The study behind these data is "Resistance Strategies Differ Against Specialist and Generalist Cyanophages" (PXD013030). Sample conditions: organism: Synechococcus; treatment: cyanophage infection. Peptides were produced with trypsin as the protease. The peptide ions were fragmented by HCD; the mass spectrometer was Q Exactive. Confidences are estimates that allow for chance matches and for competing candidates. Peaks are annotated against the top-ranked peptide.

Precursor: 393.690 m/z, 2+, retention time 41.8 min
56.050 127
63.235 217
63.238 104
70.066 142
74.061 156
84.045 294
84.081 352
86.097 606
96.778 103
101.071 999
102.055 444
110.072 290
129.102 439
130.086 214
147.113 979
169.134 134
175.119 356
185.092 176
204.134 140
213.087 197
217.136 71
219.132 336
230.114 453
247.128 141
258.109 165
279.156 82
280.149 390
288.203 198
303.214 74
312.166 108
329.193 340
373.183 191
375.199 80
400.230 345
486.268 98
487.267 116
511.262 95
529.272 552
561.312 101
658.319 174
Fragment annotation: 175.12 -> y1, 329.19 -> y3, 400.23 -> y4, 529.27 -> y5, 658.32 -> y6, 258.11 -> b2, 312.17 -> y3-NH3, 511.26 -> y5-H2O, 101.07 -> a1, 230.11 -> a2, 70.07 -> imm(P), 84.05 -> imm(E-H2O), 102.06 -> imm(E)
Suggested sequence: (cam)-AEEAPGR (0.85) or another sequence or form (0.15)
Elemental formula: C31H51N11O13
Explained intensity: 42%
Cleavages seen: 5 of 6
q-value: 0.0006
Measured neutral mass: 785.365 Da
Residues the ladder does not order: P5-G6